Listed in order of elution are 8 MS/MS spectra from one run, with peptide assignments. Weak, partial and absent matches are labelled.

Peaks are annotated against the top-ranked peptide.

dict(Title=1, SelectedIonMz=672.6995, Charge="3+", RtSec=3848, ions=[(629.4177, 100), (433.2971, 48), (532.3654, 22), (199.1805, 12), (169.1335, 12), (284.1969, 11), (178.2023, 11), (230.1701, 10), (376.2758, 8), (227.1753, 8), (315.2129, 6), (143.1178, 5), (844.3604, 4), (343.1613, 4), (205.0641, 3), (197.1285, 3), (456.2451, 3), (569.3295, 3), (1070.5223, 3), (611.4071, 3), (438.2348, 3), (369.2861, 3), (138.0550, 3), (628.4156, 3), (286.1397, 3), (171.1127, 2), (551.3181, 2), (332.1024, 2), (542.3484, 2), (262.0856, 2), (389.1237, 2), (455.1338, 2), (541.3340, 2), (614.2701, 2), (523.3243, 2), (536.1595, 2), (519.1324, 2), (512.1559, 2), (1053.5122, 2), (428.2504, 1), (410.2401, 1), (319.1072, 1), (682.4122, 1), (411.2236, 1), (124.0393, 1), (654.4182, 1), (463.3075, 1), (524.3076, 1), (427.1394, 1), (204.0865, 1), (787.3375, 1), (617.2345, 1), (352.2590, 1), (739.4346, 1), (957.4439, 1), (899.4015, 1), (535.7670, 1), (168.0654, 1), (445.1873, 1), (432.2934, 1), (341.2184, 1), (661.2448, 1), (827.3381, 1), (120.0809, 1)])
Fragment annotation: [(376.28, "y1 +K(tmt)"), (433.30, "y2 +G"), (532.37, "y3 +V"), (629.42, "y4 +P"), (315.21, "y4^2"), (227.18, "b2 +IL"), (284.20, "b3 +G"), (569.33, "b6 +LGD"), (682.41, "b7 +L"), (739.43, "b8 +G"), (1070.52, "b11 +C(cam)NG"), (611.41, "y4-H2O"), (551.32, "b6-H2O"), (1053.51, "b11-NH3"), (199.18, "a2"), (541.33, "a6"), (654.42, "a7"), (143.12, "int. LG-CO"), (169.13, "int. PV-CO"), (171.11, "int. LG"), (197.13, "int. PV"), (205.06, "int. GM(ox)"), (262.09, "int. GM(ox)G"), (286.14, "int. LGD"), (319.11, "int. NGM(ox)"), (332.10, "int. GC(cam)N"), (341.22, "int. LGLG"), (343.16, "int. GLGD"), (389.12, "int. GC(cam)NG"), (445.19, "int. LGC(cam)N"), (230.17, "tag ion")]
Best candidate: ILGLGDLGC(cam)NGM(ox)GIPVGK(tmt) 99%

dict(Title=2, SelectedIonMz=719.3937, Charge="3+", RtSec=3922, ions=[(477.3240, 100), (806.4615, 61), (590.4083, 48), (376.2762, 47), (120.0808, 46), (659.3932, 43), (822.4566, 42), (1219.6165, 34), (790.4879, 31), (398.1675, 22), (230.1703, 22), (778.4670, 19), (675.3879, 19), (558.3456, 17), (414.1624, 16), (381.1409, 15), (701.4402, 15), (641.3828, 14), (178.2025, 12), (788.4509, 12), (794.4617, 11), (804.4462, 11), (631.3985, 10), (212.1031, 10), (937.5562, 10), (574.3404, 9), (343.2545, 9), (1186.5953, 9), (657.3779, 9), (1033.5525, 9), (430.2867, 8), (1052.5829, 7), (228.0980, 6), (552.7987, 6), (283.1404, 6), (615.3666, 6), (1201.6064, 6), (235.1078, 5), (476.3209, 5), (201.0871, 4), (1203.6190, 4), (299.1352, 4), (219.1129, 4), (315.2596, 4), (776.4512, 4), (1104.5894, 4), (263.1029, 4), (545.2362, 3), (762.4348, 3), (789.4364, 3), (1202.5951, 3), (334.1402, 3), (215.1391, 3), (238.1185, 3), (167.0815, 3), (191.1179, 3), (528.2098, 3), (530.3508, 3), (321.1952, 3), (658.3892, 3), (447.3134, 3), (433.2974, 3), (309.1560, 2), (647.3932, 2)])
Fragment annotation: [(376.28, "y1 +K(tmt)"), (477.32, "y2 +T"), (590.41, "y3 +I"), (790.49, "y5 +AE"), (937.56, "y6 +F"), (1052.58, "y7 +D"), (343.25, "b1 +(tmt)-L"), (430.29, "b2 +S"), (558.35, "b3 +Q"), (659.39, "b4 +T"), (806.46, "b5 +F"), (1033.55, "b7 +P(ox)N"), (1104.59, "b8 +A"), (1219.62, "b9 +D"), (701.44, "y4-H2O"), (641.38, "b4-H2O"), (788.45, "b5-H2O"), (789.44, "b5-NH3"), (1201.61, "b9-H2O"), (1202.60, "b9-NH3"), (315.26, "a1"), (530.35, "a3"), (631.40, "a4"), (778.47, "a5"), (191.12, "int. FA-CO"), (201.09, "int. AE"), (215.14, "int. IT"), (219.11, "int. FA"), (228.10, "int. P(ox)N"), (235.11, "int. DF-CO"), (263.10, "int. DF"), (299.14, "int. P(ox)NA"), (334.14, "int. ADF"), (414.16, "int. P(ox)NAD"), (120.08, "immonium F"), (230.17, "tag ion")]
Best candidate: (tmt)-LSQTFP(ox)NADFAEITK(tmt) 70% / something unlisted 30%

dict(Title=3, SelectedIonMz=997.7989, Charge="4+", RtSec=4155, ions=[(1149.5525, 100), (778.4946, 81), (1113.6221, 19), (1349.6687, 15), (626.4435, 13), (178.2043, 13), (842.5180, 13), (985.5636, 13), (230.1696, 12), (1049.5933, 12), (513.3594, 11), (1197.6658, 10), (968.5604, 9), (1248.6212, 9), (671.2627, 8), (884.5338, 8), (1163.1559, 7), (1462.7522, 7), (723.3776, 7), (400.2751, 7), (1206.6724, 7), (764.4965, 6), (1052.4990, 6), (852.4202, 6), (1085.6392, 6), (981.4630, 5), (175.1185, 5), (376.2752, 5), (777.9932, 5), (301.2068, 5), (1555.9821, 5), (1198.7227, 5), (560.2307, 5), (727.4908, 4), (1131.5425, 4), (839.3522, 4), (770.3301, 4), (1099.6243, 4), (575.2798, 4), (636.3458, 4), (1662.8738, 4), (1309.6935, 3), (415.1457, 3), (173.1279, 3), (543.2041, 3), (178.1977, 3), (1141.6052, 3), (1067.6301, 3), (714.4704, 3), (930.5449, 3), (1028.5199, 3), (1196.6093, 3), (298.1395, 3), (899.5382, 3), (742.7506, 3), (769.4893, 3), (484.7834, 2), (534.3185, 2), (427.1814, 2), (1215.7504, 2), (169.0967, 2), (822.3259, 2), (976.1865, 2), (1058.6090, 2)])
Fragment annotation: [(175.12, "y1 +R"), (636.35, "y6"), (723.38, "y7 +S"), (852.42, "y8 +E"), (981.46, "y9 +E"), (1052.50, "y10 +A"), (1149.55, "y11 +P"), (575.28, "y11^2"), (1248.62, "y12 +V"), (1349.67, "y13 +T"), (1462.75, "y14 +L"), (1662.87, "y16 +SI"), (301.21, "b1 +(tmt)-A"), (400.28, "b2 +V"), (513.36, "b3 +L"), (626.44, "b4 +I"), (727.49, "b5 +T"), (842.52, "b6 +D"), (899.54, "b7 +G"), (1085.64, "b9 +SV"), (1198.72, "b10 +L"), (1555.98, "b11 +K(tmt)"), (778.49, "b11^2"), (884.53, "b13^2 +PD"), (985.56, "b15^2 +SD"), (1049.59, "b16^2 +Q"), (1113.62, "b17^2 +Q"), (1163.16, "b18^2 +V"), (1206.67, "b19^2 +S"), (1131.54, "y11-H2O"), (968.56, "b8-H2O"), (1067.63, "b9-H2O"), (769.49, "b11-H2O^2"), (1197.67, "b19-H2O^2"), (169.10, "int. PA"), (298.14, "int. PAE"), (415.15, "int. PDSD"), (427.18, "int. PAEE"), (543.20, "int. PDSDQ"), (671.26, "int. PDSDQQ"), (230.17, "tag ion")]
Best candidate: (tmt)-AVLITDGSVLK(tmt)PDSDQQVSILTVPAEESGSFAVR at M+1 99%

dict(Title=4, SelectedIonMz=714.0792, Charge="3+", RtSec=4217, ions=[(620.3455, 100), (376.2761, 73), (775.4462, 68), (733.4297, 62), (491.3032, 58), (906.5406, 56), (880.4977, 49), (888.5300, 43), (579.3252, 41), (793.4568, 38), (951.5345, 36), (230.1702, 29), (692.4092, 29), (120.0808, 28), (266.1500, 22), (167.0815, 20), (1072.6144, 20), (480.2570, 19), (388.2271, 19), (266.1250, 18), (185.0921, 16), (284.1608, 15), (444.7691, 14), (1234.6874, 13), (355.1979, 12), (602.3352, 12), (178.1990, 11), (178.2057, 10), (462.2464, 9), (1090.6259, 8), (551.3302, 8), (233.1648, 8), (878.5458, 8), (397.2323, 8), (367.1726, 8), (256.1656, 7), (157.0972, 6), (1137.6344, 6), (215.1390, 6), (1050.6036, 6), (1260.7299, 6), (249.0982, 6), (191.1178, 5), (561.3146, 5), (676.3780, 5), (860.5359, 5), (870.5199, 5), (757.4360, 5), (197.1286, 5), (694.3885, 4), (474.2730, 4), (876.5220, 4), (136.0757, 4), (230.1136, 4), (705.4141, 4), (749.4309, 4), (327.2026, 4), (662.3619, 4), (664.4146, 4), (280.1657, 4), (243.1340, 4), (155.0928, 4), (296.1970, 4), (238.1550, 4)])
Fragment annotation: [(376.28, "y1 +K(tmt)"), (491.30, "y2 +D"), (620.35, "y3 +E"), (733.43, "y4 +L"), (880.50, "y5 +F"), (951.53, "y6 +A"), (1050.60, "y7 +V"), (1137.63, "y8 +S"), (1234.69, "y9 +P"), (266.13, "b2 +HQ"), (367.17, "b3 +T"), (480.26, "b4 +L"), (579.33, "b5 +V"), (692.41, "b6 +L"), (793.46, "b7 +T"), (397.23, "b7^2"), (906.54, "b8 +L"), (1090.63, "b10 +PS"), (1260.73, "b12 +VA"), (474.27, "y2-NH3"), (602.34, "y3-H2O"), (249.10, "b2-NH3"), (462.25, "b4-H2O"), (561.31, "b5-H2O"), (775.45, "b7-H2O"), (388.23, "b7-H2O^2"), (888.53, "b8-H2O"), (444.77, "b8-H2O^2"), (1072.61, "b10-H2O"), (551.33, "a5"), (664.41, "a6"), (878.55, "a8"), (157.10, "int. PS-CO"), (167.08, "int. PS-H2O"), (185.09, "int. PS"), (197.13, "int. TL-H2O"), (215.14, "int. TL"), (230.11, "int. QT"), (243.13, "int. LE"), (266.15, "int. PSV-H2O"), (284.16, "int. PSV"), (355.20, "int. PSVA"), (120.08, "immonium F"), (230.17, "tag ion")]
Best candidate: HQTLVLTLPSVAFLEDK(tmt) 99%

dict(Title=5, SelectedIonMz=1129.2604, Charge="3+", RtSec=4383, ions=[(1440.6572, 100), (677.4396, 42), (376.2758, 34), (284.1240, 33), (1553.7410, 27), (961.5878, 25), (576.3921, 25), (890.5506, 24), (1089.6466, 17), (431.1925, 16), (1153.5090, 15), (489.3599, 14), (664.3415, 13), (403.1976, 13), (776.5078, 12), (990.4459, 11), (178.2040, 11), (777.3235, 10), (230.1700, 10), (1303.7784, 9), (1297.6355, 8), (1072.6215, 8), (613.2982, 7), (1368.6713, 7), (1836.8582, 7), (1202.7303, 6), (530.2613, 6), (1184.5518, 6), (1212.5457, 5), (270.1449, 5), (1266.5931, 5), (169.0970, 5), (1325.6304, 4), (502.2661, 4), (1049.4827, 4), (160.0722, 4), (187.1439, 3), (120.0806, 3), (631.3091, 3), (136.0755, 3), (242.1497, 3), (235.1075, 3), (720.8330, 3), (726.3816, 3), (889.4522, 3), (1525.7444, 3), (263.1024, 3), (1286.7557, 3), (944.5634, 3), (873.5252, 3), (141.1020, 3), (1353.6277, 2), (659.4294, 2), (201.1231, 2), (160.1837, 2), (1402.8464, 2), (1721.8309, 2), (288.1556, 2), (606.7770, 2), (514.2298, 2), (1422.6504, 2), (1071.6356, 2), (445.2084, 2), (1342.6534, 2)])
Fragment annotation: [(376.28, "y1 +K(tmt)"), (489.36, "y2 +I"), (576.39, "y3 +S"), (677.44, "y4 +T"), (776.51, "y5 +V"), (890.55, "y6 +N"), (961.59, "y7 +A"), (1089.65, "y8 +Q"), (1202.73, "y9 +L"), (1303.78, "y10 +T"), (1402.85, "y11 +V"), (288.16, "b3 +SSI"), (664.34, "b6 +YGR"), (889.45, "b9 +PGA"), (1049.48, "b10 +C(cam)"), (1212.55, "b11 +Y"), (606.78, "b11^2"), (1325.63, "b12 +I"), (1440.66, "b13 +D"), (720.83, "b13^2"), (1553.74, "b14 +I"), (1721.83, "b16 +PA"), (1836.86, "b17 +D"), (659.43, "y4-H2O"), (873.53, "y6-NH3"), (944.56, "y7-NH3"), (1071.64, "y8-H2O"), (1072.62, "y8-NH3"), (1286.76, "y10-NH3"), (270.14, "b3-H2O"), (1422.65, "b13-H2O"), (1184.55, "a11"), (1297.64, "a12"), (1525.74, "a14"), (141.10, "int. PA-CO"), (169.10, "int. PA"), (201.12, "int. SI"), (235.11, "int. DF-CO"), (242.15, "int. LQ"), (263.10, "int. DF"), (284.12, "int. PAD"), (431.19, "int. PADF"), (530.26, "int. PADFV"), (631.31, "int. PADFVT"), (120.08, "immonium F"), (136.08, "immonium Y"), (230.17, "tag ion")]
Best candidate: SSIYGRPGAC(cam)YIDIPADFVTLQANVTSIK(tmt) 99%

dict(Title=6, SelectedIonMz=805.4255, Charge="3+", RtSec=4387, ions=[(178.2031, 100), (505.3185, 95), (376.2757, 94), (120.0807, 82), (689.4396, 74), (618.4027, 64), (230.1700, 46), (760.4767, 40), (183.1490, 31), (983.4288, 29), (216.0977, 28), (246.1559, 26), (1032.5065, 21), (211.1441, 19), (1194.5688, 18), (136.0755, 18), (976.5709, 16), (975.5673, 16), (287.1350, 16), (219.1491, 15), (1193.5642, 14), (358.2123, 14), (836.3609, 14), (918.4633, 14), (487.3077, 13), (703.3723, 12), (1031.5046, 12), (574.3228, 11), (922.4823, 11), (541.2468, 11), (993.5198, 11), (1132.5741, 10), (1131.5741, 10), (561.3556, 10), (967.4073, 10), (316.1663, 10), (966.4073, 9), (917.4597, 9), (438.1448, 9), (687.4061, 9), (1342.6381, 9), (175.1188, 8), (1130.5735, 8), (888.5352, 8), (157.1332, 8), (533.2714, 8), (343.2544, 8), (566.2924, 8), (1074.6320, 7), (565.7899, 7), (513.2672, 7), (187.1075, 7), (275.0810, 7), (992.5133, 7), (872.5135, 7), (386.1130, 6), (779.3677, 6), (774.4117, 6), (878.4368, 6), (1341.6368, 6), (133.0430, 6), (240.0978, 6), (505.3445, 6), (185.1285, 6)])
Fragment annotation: [(376.28, "y1 +K(tmt)"), (505.32, "y2 +E"), (618.40, "y3 +L"), (689.44, "y4 +A"), (760.48, "y5 +A"), (888.54, "y6 +Q"), (975.57, "y7 +S"), (1074.63, "y8 +V"), (513.27, "b5"), (836.36, "b7 +C(cam)Y"), (983.43, "b8 +F"), (1193.56, "b10 +PI"), (487.31, "y2-H2O"), (966.41, "b8-NH3"), (157.13, "int. AL-CO"), (183.15, "int. PI-CO"), (185.13, "int. AL"), (187.11, "int. VS"), (211.14, "int. PI"), (216.10, "int. SQ"), (275.08, "int. NC(cam)"), (287.14, "int. SQA"), (358.21, "int. FPI"), (438.14, "int. NC(cam)Y"), (120.08, "immonium F"), (133.04, "immonium C(cam)"), (136.08, "immonium Y"), (230.17, "tag ion"), (967.41, "b8-NH3 iso1"), (976.57, "y7 iso1"), (1194.57, "b10 iso1")]
Best candidate: LGVENC(cam)YFPIFVSQAALEK(tmt) 99%

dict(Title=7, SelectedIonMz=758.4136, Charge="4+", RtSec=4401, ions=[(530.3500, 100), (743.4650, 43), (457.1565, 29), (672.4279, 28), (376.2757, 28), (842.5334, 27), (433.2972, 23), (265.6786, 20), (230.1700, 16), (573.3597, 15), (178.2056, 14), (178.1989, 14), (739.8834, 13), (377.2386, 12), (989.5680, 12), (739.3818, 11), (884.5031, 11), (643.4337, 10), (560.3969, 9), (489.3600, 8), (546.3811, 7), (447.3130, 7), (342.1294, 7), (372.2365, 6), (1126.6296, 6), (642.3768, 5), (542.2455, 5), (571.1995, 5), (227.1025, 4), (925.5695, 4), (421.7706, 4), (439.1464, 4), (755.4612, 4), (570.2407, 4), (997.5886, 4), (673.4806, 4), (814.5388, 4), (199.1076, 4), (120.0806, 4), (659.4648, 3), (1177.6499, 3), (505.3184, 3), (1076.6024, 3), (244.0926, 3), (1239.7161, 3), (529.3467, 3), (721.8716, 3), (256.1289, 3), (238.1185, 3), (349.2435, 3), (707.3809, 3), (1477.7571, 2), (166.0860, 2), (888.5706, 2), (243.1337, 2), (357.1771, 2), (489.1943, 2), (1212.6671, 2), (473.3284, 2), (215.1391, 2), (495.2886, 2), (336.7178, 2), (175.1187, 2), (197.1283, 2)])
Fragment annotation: [(376.28, "y1 +K(tmt)"), (433.30, "y2 +G"), (530.35, "y3 +P"), (265.68, "y3^2"), (643.43, "y4 +L"), (1212.67, "y9"), (377.24, "b1 +(tmt)-F"), (573.36, "b3 +PV"), (672.43, "b4 +V"), (743.47, "b5 +A"), (842.53, "b6 +V"), (989.57, "b7 +M(ox)"), (1076.60, "b8 +S"), (1177.65, "b9 +T"), (1477.76, "b12 +GNE"), (925.57, "b7-CH4SO"), (349.24, "a1"), (814.54, "a6"), (197.13, "int. PV"), (199.11, "int. PE-CO"), (215.14, "int. EL-CO"), (227.10, "int. PE"), (243.13, "int. EL"), (244.09, "int. NE"), (342.13, "int. PED"), (357.18, "int. NEL"), (457.16, "int. PEDD"), (570.24, "int. PEDDL"), (120.08, "immonium F"), (230.17, "tag ion")]
Best candidate: (tmt)-FPVVAVM(ox)STGNELLNPEDDLLPGK(tmt) at M+1 99%

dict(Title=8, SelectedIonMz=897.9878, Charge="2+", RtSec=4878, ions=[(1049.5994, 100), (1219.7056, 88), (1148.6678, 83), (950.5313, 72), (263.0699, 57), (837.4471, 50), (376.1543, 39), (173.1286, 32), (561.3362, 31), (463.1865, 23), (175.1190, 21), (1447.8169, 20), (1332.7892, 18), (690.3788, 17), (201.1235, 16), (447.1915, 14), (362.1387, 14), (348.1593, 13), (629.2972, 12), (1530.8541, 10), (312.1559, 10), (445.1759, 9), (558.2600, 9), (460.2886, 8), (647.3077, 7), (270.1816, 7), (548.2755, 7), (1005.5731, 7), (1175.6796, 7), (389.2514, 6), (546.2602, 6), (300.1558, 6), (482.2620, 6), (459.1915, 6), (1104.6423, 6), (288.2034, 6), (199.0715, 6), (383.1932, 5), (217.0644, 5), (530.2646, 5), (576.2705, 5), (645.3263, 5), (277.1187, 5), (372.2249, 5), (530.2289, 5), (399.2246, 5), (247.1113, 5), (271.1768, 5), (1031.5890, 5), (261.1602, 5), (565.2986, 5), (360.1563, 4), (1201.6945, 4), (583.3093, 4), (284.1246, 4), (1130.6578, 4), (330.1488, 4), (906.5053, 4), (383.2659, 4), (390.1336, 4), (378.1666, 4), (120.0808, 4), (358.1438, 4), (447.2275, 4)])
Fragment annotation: [(175.12, "y1 +R"), (288.20, "y2 +L"), (389.25, "y3 +T"), (460.29, "y4 +A"), (561.34, "y5 +T"), (690.38, "y6 +E"), (837.45, "y7 +F"), (950.53, "y8 +L"), (1049.60, "y9 +V"), (1148.67, "y10 +V"), (1219.71, "y11 +A"), (1332.79, "y12 +L"), (1447.82, "y13 +D"), (201.12, "b2 +TV"), (348.16, "b3 +M(ox)"), (463.19, "b4 +D"), (576.27, "b5 +L"), (647.31, "b6 +A"), (271.18, "y2-NH3"), (372.22, "y3-NH3"), (1031.59, "y9-H2O"), (1130.66, "y10-H2O"), (1201.69, "y11-H2O"), (1530.85, "y14-CH4SO"), (330.15, "b3-H2O"), (445.18, "b4-H2O"), (558.26, "b5-H2O"), (583.31, "b6-CH4SO"), (629.30, "b6-H2O"), (173.13, "a2"), (548.28, "a5"), (247.11, "int. VM(ox)"), (261.16, "int. LF"), (263.07, "int. M(ox)D"), (270.18, "int. AVV"), (277.12, "int. FE"), (300.16, "int. DLA"), (360.16, "int. FET-H2O"), (362.14, "int. VM(ox)D"), (376.15, "int. M(ox)DL"), (378.17, "int. FET"), (383.27, "int. LAVV"), (399.22, "int. DLAV"), (447.19, "int. M(ox)DLA"), (120.08, "immonium F")]
Best candidate: TVM(ox)DLAVVLFETATLR 99%

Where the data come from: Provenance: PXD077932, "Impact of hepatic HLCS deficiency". Species of origin: Mus musculus. Sample conditions: run type: fraction series; material: liver; genotype: Hlcs floxed; time: 24 h fasted; tmt mix: eGFP-injected control and iCre-injected Hlcs liver knockout; fraction: 7. Proteolysis: trypsin. Acquisition details: instrument Orbitrap Fusion Lumos, fragmentation HCD.